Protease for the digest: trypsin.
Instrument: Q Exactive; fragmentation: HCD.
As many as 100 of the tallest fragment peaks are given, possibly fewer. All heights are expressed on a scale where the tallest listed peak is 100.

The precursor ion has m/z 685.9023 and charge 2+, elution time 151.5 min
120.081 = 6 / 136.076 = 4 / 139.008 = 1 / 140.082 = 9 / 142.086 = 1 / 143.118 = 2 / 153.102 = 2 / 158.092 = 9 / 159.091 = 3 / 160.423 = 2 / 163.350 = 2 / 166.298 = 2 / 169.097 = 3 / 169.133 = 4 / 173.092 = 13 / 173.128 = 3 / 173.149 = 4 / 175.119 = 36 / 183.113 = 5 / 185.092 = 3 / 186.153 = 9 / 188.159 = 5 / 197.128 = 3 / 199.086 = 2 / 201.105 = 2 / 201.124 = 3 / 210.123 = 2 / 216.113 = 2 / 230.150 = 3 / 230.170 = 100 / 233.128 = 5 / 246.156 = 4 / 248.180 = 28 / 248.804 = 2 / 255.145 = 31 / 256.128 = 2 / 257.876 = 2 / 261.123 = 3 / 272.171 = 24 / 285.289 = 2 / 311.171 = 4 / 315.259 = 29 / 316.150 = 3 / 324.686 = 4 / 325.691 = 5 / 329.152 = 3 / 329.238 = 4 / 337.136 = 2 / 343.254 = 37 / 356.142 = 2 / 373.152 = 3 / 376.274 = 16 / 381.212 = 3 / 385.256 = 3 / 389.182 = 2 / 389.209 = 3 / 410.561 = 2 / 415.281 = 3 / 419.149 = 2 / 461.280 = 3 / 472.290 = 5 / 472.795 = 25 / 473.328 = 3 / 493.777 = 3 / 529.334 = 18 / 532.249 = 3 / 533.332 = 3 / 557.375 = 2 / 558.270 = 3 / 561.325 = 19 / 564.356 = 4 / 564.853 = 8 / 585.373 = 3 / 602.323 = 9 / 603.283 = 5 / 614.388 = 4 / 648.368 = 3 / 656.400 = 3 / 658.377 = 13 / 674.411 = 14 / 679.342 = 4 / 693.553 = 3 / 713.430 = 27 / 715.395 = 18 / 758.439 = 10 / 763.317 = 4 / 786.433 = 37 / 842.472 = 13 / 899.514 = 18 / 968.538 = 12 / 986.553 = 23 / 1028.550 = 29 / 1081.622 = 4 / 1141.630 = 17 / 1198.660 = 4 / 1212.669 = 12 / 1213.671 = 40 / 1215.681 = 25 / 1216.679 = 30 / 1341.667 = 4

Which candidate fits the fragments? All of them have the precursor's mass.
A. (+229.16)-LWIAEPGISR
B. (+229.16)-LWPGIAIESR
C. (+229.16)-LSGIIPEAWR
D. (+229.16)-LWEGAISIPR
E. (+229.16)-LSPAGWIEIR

The answer is D. Matched b and y ions by option: 5 for A, 5 for B, 3 for C, 15 for D and 3 for E.

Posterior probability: 0.99
Ions assigned:
158.09 y1-NH3
159.09 imm(W)
173.13 int. IS-CO
175.12 y1
183.11 int. IS-H2O
201.12 int. IS
230.17 tag ion
255.15 y2-NH3
272.17 y2
315.26 a1
343.25 b1
373.15 int. WEG
385.26 y3
472.29 y4
529.33 b2
585.37 y5
658.38 b3
713.43 y7
715.40 b4
758.44 a5
786.43 b5
842.47 y8
899.51 b6
968.54 b7-H2O
986.55 b7
1028.55 y9
1081.62 b8-H2O